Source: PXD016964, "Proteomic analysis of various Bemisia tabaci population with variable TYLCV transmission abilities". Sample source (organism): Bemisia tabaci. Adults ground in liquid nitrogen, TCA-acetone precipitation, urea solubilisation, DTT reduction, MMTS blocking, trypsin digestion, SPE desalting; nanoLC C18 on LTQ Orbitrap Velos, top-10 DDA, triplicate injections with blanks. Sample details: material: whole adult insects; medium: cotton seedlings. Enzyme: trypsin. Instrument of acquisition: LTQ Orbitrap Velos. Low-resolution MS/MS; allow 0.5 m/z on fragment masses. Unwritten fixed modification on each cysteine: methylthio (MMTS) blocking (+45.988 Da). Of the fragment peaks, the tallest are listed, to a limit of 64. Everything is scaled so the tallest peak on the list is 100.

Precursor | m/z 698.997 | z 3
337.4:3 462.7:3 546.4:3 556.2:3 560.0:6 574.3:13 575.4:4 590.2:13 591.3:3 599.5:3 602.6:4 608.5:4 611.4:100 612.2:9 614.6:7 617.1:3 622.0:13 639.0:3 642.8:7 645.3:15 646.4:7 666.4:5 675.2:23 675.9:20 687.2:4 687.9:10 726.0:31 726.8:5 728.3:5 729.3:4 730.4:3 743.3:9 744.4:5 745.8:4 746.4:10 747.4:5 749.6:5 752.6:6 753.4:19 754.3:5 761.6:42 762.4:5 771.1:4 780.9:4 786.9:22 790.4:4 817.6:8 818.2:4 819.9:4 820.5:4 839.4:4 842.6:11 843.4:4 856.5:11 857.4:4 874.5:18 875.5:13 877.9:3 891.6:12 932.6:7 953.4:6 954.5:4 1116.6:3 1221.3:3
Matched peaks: 590.2 -> y5, 611.4 -> y10(2+), 675.2 -> y11(2+), 726.0 -> y12(2+), 761.6 -> y13(2+), 891.6 -> y15(2+), 574.3 -> b5, 645.3 -> b6, 746.4 -> b7, 874.5 -> b8, 932.6 -> b16(2+), 856.5 -> b8-H2O, 753.4 -> y6 or b13(2+), 575.4 -> b5+i, 591.3 -> y5+i, 646.4 -> b6+i, 747.4 -> b7+i, 875.5 -> b8+i
Top candidate: ALEFLATQPQDQYDDQGR 0.90
Calculated monoisotopic mass: 2093.9654 Da
Intensity explained: 56%
Cleavages seen: 7 of 17
Taxon: Bemisia tabaci
Precursor neutral mass: 2093.969 Da
Stretches of unproven order: A1-E3, F4-L5, P9-Y13, D14-Q16, G17-R18